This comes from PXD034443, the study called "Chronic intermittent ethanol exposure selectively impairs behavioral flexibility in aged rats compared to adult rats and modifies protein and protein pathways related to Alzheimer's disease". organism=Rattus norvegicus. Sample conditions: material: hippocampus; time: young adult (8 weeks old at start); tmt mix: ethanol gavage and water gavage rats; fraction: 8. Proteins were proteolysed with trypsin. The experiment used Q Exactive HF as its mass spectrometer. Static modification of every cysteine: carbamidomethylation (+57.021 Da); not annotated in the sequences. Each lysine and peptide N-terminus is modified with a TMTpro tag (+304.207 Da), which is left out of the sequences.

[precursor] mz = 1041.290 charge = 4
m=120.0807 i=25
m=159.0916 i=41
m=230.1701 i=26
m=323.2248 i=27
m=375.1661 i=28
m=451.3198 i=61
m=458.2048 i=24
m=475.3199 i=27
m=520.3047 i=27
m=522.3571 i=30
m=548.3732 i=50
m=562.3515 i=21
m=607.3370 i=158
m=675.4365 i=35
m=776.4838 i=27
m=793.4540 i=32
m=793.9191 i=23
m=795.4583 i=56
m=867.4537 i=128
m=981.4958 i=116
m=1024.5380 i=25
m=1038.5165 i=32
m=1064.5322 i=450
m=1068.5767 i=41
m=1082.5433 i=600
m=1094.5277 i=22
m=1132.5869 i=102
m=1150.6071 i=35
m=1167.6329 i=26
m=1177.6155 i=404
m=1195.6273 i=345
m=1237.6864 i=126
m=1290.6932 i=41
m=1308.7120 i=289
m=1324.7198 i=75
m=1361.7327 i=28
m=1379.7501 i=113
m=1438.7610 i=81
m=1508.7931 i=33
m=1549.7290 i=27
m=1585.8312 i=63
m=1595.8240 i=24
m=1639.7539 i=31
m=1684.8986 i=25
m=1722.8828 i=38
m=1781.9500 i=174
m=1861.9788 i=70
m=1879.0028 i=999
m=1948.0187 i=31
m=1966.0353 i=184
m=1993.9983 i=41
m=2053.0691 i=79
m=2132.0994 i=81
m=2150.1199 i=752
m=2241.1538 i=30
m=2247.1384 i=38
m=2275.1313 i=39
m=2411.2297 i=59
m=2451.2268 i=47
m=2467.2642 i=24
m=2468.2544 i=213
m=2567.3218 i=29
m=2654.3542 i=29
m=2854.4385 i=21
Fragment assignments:
- 120.0807: imm. F
- 375.1661: internal-PYN
- 451.3198: y1+
- 520.3047: b3+
- 548.3732: y2+
- 607.3370: b4+
- 867.4537: b6+
- 981.4958: b7+
- 1064.5322: b8-H2O+
- 1082.5433: b8+
- 1132.5869: y18++
- 1167.6329: a9+
- 1177.6155: b9-H2O+
- 1195.6273: b9+
- 1237.6864: y8+
- 1290.6932: b10-H2O+
- 1308.7120: b10+
- 1324.7198: y9+
- 1361.7327: b11-H2O+
- 1379.7501: b11+
- 1438.7610: y10+
- 1508.7931: b12+
- 1585.8312: y11+
- 1595.8240: b13+
- 1684.8986: y12+
- 1781.9500: y13+
- 1861.9788: y14-NH3+
- 1879.0028: y14+
- 1948.0187: y15-H2O+
- 1966.0353: y15+
- 2053.0691: y16+
- 2132.0994: y17-H2O+
- 2150.1199: y17+
- 2247.1384: y18-NH3+
- 2411.2297: y19+
- 2451.2268: y20-NH3+
- 2468.2544: y20+
- 2567.3218: y21+
- 2654.3542: y22+
- 2854.4385: y24+
Candidate sequences:
  GGTSPYNTLIAESVGFNPSSPPVFNSPGSYREPK | 99%
Molecular formula: C175[13C]14H287N43[15N]4O58; Calculated mass: 4161.1304 Da; Explained intensity: 89%; Protein match: Adhesion G protein-coupled receptor L1 (Adgrl1, O88917); Neutral mass: 4161.131 Da